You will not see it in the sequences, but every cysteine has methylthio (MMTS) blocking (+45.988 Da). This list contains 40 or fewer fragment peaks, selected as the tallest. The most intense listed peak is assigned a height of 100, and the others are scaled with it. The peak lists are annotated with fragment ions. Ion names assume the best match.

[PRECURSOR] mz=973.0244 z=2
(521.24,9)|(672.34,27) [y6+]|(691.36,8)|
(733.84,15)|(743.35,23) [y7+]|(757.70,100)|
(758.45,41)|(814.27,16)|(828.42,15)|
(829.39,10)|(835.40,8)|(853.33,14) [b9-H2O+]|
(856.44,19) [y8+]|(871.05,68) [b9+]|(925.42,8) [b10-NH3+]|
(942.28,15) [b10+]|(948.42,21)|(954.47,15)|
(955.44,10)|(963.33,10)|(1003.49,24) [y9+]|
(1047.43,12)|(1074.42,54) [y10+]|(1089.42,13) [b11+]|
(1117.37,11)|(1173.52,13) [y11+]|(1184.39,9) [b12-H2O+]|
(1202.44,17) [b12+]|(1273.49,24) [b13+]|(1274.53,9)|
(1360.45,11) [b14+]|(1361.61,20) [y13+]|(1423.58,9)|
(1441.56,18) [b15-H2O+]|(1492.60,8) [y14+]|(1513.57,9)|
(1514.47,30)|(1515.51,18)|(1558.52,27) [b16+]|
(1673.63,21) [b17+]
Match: AGNPIMSTVAFLASVVDPR
Estimated probability: 0.90
Also possible: none close
Elemental formula: C86H141N23O26S | Precursor mass error: +10.5 ppm | Explained intensity: 54% | Bond coverage: 11 of 18 | Protein: SWI/SNF complex subunit SMARCC2 (BEMITA_LOCUS8196, A0A9P0ADF4) | Residues whose order the peaks leave open: A1-I5, S7-T8, P18-R19

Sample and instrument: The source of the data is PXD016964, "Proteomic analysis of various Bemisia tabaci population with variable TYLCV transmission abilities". Source species: Bemisia tabaci. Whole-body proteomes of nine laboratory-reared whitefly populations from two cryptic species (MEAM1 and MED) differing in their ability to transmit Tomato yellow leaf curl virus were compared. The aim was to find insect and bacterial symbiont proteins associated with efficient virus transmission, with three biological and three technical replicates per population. Conditions of this sample: material: whole adult insects; medium: cotton seedlings. Protein cleavage by trypsin. Instrument of acquisition: LTQ Orbitrap Velos. Low-resolution MS/MS; allow 0.5 m/z on fragment masses.